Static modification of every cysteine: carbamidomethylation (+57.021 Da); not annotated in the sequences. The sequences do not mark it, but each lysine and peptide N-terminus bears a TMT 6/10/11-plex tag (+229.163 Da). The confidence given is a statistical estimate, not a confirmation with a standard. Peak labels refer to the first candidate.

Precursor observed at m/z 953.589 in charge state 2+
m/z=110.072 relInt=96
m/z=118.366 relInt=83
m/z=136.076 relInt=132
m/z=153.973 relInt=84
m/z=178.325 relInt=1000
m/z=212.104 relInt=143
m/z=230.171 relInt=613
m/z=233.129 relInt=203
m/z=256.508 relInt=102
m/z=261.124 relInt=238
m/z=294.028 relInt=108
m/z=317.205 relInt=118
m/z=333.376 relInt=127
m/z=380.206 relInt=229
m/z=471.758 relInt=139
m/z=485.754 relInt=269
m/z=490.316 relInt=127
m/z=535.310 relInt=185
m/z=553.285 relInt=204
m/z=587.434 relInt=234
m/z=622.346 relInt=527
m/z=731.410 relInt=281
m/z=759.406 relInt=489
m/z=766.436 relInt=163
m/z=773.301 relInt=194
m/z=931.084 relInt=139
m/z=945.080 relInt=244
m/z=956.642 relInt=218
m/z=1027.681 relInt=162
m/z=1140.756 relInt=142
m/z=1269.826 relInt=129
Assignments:
490.316,y2
766.436,y4
587.434,b1
956.642,b4
1027.681,b5
1140.756,b6
1269.826,b7
945.080,p-17^2
230.171,cleaved tag
Call: KQLQAIEFNK [firm]
Modified residues: only the fixed ones
Calculated mass: 1905.1656 Da
Share of listed intensity explained: 29%
Cleavages seen: 6 of 9
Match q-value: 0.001
Organism: Homo sapiens
Neutral mass: 1905.163 Da

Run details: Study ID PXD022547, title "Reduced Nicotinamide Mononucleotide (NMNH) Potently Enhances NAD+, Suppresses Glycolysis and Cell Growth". Organism(s): Homo sapiens. Conditions of this sample: material: cultured cells. The sample was digested using trypsin. The instrument in this experiment was Orbitrap Fusion Lumos; ions were fragmented by HCD.